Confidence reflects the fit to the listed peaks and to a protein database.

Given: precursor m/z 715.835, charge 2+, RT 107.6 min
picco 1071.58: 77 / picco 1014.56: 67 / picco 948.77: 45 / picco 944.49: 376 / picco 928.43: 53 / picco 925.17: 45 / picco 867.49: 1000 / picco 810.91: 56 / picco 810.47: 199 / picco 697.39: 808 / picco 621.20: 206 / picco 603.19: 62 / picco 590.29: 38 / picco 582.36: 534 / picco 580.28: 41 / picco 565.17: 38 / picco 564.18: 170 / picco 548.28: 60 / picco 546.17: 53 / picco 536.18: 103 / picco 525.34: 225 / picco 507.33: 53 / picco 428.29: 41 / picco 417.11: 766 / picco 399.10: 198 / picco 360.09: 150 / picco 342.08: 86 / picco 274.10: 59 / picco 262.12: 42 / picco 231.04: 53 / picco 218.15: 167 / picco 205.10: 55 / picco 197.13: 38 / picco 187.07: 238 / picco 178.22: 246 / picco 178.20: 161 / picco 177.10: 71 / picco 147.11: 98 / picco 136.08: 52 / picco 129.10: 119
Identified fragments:
147.11	y1 +K
218.15	y2 +A
428.29	y4 +PI
525.34	y5 +P
582.36	y6 +G
697.39	y7 +D
810.47	y8 +I
867.49	y9 +G
1014.56	y10 +F
1071.58	y11 +G
231.04	b2 +C[Pyro-carbamidomethyl]S
360.09	b3 +E
417.11	b4 +G
564.18	b5 +F
621.20	b6 +G
129.10	y1-H2O
342.08	b3-H2O
399.10	b4-H2O
546.17	b5-H2O
603.19	b6-H2O
536.18	a5
177.10	internal GF-CO
187.07	internal EG
205.10	internal GF
262.12	internal GFG
274.10	internal SEG
Peptide call: C[Pyro-carbamidomethyl]SEGFGIDGPPIAK
Estimated probability: 75%
Other candidates: n/a
Observed mass: 1429.655 Da

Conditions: The sample is from Macaca mulatta. enzyme=trypsin. Acquisition: HCD on Orbitrap Fusion Lumos.